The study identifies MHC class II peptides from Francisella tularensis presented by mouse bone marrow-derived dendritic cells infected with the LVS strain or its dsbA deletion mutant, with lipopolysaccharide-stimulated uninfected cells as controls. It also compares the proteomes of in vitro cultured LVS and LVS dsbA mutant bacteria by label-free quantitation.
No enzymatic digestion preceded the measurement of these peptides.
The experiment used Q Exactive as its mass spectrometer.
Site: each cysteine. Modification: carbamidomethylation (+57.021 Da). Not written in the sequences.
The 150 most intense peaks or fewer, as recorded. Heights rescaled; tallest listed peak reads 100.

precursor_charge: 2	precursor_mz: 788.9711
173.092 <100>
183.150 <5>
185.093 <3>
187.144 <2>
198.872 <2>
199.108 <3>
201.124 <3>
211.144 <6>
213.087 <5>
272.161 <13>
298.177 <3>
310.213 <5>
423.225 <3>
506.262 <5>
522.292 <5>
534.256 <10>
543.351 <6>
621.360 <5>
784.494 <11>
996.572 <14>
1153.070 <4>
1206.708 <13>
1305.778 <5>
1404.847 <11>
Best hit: IKSLTIQPDPIVVPG
ID confidence: highly likely
Modified residues: none; Precursor error: +2.6 ppm; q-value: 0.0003; Stretches of unproven order: I1-T5, I6-Q7, P8-D9, P10-I11, P14-G15
Annotation:
173.092 → y2
996.572 → b9
272.161 → y3
1206.708 → b11
1404.847 → b13
784.494 → b7
543.351 → b5
211.144 → PI internal
522.292 → PDPIV internal
213.087 → PD internal
1305.778 → b12
621.360 → PDPIVV internal
183.150 → PI-28 internal
310.213 → PIV internal
423.225 → PDPI internal
201.124 → SL internal
185.093 → PD-28 internal